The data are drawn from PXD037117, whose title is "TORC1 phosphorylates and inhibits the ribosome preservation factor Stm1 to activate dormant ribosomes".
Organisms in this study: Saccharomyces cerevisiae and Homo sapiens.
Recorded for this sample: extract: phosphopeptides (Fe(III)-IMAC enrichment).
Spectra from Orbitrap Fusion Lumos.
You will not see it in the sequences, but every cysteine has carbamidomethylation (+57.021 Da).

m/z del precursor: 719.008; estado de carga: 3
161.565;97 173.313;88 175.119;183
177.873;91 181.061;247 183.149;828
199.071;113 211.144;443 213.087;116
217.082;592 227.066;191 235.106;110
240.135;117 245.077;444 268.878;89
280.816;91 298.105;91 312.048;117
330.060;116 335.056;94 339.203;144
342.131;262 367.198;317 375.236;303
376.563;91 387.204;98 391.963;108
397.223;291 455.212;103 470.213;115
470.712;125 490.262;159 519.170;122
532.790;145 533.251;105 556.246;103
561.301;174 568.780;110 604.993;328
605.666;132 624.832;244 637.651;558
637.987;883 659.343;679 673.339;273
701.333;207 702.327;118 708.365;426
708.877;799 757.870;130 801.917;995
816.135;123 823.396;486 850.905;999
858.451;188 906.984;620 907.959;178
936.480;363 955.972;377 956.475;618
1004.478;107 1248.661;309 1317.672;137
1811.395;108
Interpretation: DEPIWVS[+79.9663]PSKIDFADLSR, probability 0.99
Monoisotopic mass: 2154.0035 Da
Cleavages seen: 13 of 17
Precursor neutral mass: 2154.002 Da
Peak labels: 175.119 y1+ | 375.236 y3+ | 490.262 y4+ | 561.301 y5+ | 708.365 y6+ | 823.396 y7+ | 936.480 y8+ | 532.790 y9++ | 1248.661 y11+ | 624.832 y11++ | 757.870 y13++ | 850.905 y14++ | 955.972 y16++ | 637.651 y16+++ | 245.077 b2+ | 342.131 b3+ | 455.212 b4+ | 1317.672 y12-H3PO4+ | 659.343 y12-H3PO4++ | 708.877 y13-H3PO4++ | 801.917 y14-H3PO4++ | 858.451 y15-H3PO4++ | 906.984 y16-H3PO4++ | 227.066 b2-H2O+ | 217.082 a2+ | 183.149 int. PI-CO | 211.144 int. PI | 397.223 int. PIW | 637.987 y16+++ iso1 | 956.475 y16++ iso1